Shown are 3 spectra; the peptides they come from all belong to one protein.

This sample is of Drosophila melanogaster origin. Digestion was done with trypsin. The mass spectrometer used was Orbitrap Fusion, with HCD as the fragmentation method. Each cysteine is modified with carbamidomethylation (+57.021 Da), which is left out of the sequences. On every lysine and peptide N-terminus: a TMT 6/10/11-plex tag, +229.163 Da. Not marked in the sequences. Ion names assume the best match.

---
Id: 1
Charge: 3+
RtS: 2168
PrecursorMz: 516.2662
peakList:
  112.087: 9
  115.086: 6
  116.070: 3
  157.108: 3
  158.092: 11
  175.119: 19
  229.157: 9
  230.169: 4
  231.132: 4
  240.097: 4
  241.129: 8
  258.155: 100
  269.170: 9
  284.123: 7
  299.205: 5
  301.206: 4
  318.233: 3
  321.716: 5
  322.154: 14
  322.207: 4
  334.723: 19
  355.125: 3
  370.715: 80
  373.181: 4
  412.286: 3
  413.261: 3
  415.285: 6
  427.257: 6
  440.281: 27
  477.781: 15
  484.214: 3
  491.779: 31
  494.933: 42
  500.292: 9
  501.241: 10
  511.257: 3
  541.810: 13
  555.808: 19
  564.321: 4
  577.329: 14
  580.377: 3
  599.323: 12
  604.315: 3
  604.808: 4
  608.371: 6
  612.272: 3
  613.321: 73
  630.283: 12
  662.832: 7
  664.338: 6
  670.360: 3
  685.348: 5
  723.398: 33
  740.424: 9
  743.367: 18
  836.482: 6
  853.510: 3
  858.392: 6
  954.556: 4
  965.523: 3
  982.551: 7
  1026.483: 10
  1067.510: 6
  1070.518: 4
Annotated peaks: R-NH3 immonium = 112.087, y1-H2O = 157.108, y1-NH3 = 158.092, y1 = 175.119, b2 2+ = 229.157, whole tag = 230.169, y2-CH4SO = 258.155, b3-NH3 2+ = 269.170, internal PAD = 284.123, b1 = 301.206, y2 = 322.154, b5 2+ = 370.715, y3-CH4SO = 373.181, b6 2+ = 427.257, b2-NH3 = 440.281, b7 2+ = 491.779, parent-CH4SO 3+ = 494.933, y4-CH4SO = 501.241, b8 2+ = 555.808, b9-H2O 2+ = 604.315, b9-NH3 2+ = 604.808, b4-NH3 = 608.371, b9 2+ = 613.321, y5-CH4SO = 630.283, b5-NH3 = 723.398, b5 = 740.424, y6-CH4SO = 743.367, b6-NH3 = 836.482, b6 = 853.510, y7-CH4SO = 858.392, a7 = 954.556, b7-NH3 = 965.523, b7 = 982.551, y9-CH4SO = 1026.483
Likeliest peptide: ARPADIEQDM[Oxidation]R
Confidence: secure, 99%
Other contenders: none found

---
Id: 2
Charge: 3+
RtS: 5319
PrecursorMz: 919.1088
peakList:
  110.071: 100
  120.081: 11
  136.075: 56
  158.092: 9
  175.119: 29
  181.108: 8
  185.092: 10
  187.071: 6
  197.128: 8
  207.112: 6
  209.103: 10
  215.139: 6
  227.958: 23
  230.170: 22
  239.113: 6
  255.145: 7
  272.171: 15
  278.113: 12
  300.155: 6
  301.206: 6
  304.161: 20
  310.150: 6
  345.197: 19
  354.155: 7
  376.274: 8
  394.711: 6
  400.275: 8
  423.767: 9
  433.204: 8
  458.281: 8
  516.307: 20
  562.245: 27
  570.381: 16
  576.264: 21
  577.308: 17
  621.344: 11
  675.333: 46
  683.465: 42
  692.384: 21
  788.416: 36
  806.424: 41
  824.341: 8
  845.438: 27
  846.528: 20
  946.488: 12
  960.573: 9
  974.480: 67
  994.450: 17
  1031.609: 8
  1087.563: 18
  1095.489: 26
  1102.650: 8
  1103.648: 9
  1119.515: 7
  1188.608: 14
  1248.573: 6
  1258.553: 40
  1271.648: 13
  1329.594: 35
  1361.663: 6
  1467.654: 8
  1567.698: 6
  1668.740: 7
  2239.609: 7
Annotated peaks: H immonium = 110.071, F immonium = 120.081, Y immonium = 136.075, y1-NH3 = 158.092, y1 = 175.119, internal HA-CO = 181.108, internal GE = 187.071, internal IT-H2O = 197.128, internal HA = 209.103, internal IT = 215.139, whole tag = 230.170, internal TH = 239.113, internal LGE = 300.155, y2 = 304.161, internal THA = 310.150, b1 = 345.197, y3 = 433.204, y4 = 562.245, b3 = 576.264, b4 = 675.333, b5 = 788.416, y6 = 824.341, b6 = 845.438, a7 = 946.488, b7 = 974.480, y8 = 994.450, b8 = 1087.563, y9 = 1095.489, b9 = 1188.608, y10 = 1258.553, b10-H2O = 1271.648, y11 = 1329.594, y13 = 1567.698, y14 = 1668.740
Likeliest peptide: DACVLGEITTHAYTGLFDEEER
Confidence: secure, 99%
Other contenders: none found

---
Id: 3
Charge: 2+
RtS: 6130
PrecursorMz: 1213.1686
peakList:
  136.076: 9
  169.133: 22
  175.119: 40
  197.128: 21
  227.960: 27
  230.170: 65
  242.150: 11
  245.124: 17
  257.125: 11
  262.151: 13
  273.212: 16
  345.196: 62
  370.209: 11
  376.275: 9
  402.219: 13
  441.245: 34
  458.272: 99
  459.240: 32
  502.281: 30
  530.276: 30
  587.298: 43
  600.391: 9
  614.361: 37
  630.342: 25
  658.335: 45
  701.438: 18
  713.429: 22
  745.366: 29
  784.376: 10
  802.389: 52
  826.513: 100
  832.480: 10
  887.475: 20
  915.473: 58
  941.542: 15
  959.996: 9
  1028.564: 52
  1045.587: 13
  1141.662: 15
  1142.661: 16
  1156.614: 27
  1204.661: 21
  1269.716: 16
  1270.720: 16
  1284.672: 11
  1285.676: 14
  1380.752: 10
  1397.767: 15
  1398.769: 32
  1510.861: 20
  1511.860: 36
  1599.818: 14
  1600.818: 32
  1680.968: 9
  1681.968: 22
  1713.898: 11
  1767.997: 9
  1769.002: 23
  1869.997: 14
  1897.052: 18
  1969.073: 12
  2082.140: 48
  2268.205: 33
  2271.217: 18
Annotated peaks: internal VP-CO = 169.133, y1 = 175.119, internal VP = 197.128, whole tag = 230.170, internal LQ = 242.150, y2-NH3 = 245.124, internal QQ = 257.125, y2 = 262.151, b1 = 345.196, internal LQQ = 370.209, b2 = 402.219, y4-NH3 = 441.245, y4 = 458.272, b3 = 459.240, a4 = 502.281, b4 = 530.276, b5 = 587.298, y6 = 614.361, a6 = 630.342, b6 = 658.335, y7 = 713.429, b7 = 745.366, b8-H2O = 784.376, b8 = 802.389, y8 = 826.513, y16-NH3 2+ = 832.480, a9 = 887.475, b9 = 915.473, y9 = 941.542, b10 = 1028.564, y11 = 1141.662, y11 13C = 1142.661, b11 = 1156.614, parent-NH3 2+ = 1204.661, y12 = 1269.716, y12 13C = 1270.720, b12 = 1284.672, b12 13C = 1285.676, b13 = 1397.767, y14 = 1510.861, y14 13C = 1511.860, b15 = 1599.818, y16 = 1680.968, y17 = 1767.997
Likeliest peptide: DGGAGASGILQQLSDIVGVPVSR
Confidence: secure, 99%
Other contenders: none found

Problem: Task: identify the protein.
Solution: Protein hu-li tai shao (hts, Q02645).

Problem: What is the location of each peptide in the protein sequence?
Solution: ARPADIEQDMR (25-35), DGGAGASGILQQLSDIVGVPVSR (65-87), DACVLGEITTHAYTGLFDEEER (235-256).

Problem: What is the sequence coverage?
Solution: The peptides include 56 of the 1156 residues of the protein (5%).